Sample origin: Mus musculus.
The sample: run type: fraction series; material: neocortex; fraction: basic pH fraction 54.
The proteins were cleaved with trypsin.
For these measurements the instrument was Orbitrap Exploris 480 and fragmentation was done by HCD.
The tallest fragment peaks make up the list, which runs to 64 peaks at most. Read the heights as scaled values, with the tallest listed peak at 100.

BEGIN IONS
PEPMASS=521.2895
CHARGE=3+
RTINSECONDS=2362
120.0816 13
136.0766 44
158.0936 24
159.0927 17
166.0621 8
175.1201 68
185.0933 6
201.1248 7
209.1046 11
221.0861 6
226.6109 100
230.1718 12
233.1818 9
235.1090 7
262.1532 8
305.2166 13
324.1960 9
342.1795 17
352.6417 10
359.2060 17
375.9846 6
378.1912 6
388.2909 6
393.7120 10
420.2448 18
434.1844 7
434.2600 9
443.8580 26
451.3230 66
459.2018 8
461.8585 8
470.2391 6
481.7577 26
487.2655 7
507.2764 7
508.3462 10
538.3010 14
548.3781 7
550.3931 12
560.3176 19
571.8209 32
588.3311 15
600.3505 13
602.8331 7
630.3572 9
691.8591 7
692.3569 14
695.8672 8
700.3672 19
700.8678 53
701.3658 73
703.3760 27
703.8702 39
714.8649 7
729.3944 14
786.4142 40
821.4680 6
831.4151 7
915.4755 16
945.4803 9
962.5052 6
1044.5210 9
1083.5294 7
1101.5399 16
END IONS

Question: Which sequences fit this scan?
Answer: (+304.21)-RGEWEIQPSR [99%]

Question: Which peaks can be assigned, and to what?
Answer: y1+ 175.1201 | y2+ 262.1532 | y3+ 359.2060 | y4+ 487.2655 | y5+ 600.3505 | y6+ 729.3944 | y7+ 915.4755 | y8+ 1044.5210 | y9+ 1101.5399 | b3++ 324.1960 | b5+ 962.5052 | b5++ 481.7577 | b6++ 538.3010 | y1-NH3+ 158.0936 | y3-NH3+ 342.1795 | y4-NH3+ 470.2391 | y9-H2O+ 1083.5294 | b3-NH3+ 630.3572 | b5-NH3+ 945.4803 | immonium W 159.0927 | intact tag 305.2166

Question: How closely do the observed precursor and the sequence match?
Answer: Taking 521.2851 as the calculated m/z, the error equals +8.5 ppm.

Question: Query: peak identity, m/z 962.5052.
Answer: The peak at m/z 962.5052 is assigned to b5+, which represents the first 5 residues (RGEWE), charge 1+.